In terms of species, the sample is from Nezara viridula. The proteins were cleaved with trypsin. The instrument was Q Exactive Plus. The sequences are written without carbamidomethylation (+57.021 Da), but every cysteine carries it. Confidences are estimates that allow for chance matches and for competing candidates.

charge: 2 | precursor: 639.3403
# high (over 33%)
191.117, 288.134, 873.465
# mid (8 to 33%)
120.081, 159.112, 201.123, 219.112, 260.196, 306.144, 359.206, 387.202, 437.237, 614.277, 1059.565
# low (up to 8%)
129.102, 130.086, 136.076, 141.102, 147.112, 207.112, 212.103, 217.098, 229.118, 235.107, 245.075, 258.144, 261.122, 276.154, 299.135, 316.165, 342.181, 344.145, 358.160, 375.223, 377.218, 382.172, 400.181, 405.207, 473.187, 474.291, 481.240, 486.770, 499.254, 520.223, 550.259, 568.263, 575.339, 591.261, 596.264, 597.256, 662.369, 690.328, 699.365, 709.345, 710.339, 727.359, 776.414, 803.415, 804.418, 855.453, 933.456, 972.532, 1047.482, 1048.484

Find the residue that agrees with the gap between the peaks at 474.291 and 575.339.
The observed gap, 101.048, agrees with the residue mass of threonine (T), 101.048.

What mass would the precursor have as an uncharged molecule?
1276.666 Da, calculated as (m/z − 1.00728) × 2.

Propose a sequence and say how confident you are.
1) AFSVPNSTVDIK | 0.99

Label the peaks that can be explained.
147.112 is y1, 260.196 is y2, 375.223 is y3, 474.291 is y4, 575.339 is y5, 662.369 is y6, 776.414 is y7, 873.465 is y8, 437.237 is y8^2+, 972.532 is y9, 486.770 is y9^2+, 1059.565 is y10, 219.112 is b2, 306.144 is b3, 129.102 is y1-H2O, 130.086 is y1-NH3, 855.453 is y8-H2O, 288.134 is b3-H2O, 387.202 is b4-H2O, 191.117 is a2, 201.123 is int(TV), 207.112 is int(FS-CO), 212.103 is int(PN), 217.098 is int(FS-H2O), 229.118 is int(DI), 235.107 is int(FS), 299.135 is int(PNS), 400.181 is int(PNST), 614.277 is int(PNSTVD), 120.081 is Imm-F